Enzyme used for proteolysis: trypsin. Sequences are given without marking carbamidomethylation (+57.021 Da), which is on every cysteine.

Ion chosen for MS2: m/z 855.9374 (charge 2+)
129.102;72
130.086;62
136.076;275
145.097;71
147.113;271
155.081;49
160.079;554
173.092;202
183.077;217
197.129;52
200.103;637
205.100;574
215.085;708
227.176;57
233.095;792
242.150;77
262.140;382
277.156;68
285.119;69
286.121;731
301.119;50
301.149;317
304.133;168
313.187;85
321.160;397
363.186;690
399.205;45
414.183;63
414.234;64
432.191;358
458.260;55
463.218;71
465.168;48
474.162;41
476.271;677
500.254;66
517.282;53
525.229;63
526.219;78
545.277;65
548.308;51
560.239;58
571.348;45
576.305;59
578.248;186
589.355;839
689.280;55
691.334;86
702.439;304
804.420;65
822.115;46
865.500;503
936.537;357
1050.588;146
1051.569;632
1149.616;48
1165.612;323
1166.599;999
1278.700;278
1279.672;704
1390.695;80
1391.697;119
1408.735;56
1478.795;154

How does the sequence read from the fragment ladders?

For the precursor at m/z 855.9374 in charge state 2+, the neutral mass is 1709.860 Da.

y ions: C-terminus first, starting mass water plus a proton (19.018):
y1 147.113: +128.095 = K
y2 262.140: +115.027 = D
y3 363.186: +101.046 = T
y4 476.271: +113.085 = L/I
y5 589.355: +113.084 = L/I
y6 702.439: +113.084 = L/I
y7 865.500: +163.061 = Y
y8 936.537: +71.037 = A
y9 1051.569: +115.032 = maybe D
y10 1166.599: +115.030 = D
y11 1279.672: +113.073 = L/I
The whole peptide (MH+) lies 431.20 above the last y ion, matching unidentified residues

Reading the b ions from the N-terminus, with a proton (1.007) as the start:
b2 233.095: +232.088 = possibly M + T (order not shown)
b3 304.133: +71.038 = A
b4 432.191: +128.058 = Q
b5 545.277: +113.086 = L/I

Reading, N- to C-terminus: {232.088}AQLD{115.032}AYLLLTDK (unresolved stretches are given as masses). Any L could be I.

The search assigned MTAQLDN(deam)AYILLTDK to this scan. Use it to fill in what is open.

232.088 = MT (calculated 232.088)
115.032 = N(deam) (calculated 115.027)
Peptide mass: 1709.855 Da (calculated).

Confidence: 98%
Ion assignments: 129.10 = y_1-H2O, 130.09 = y_1-NH3, 136.08 = imm Y, 145.10 = int. TA-CO, 147.11 = y_1, 155.08 = int. TA-H2O, 173.09 = int. TA, 200.10 = int. AQ, 205.10 = a_2, 215.09 = b_2-H2O, 227.18 = int. IL, 233.10 = b_2, 242.15 = int. QL, 262.14 = y_2, 277.16 = int. YI, 286.12 = b_3-H2O, 301.15 = int. TAQ, 304.13 = b_3, 313.19 = int. AQL, 363.19 = y_3, 414.18 = b_4-H2O, 414.23 = int. TAQL, 432.19 = b_4, 458.26 = y_4-H2O, 463.22 = int. N(deam)AYI, 476.27 = y_4, 517.28 = y_9-H2O^2+, 545.28 = b_5, 571.35 = y_5-H2O, 589.36 = y_5, 702.44 = y_6, 865.50 = y_7, 936.54 = y_8, 1051.57 = y_9, 1166.60 = y_10, 1279.67 = y_11, 1390.70 = y_12-NH3, 1391.70 = y_12-NH3 iso1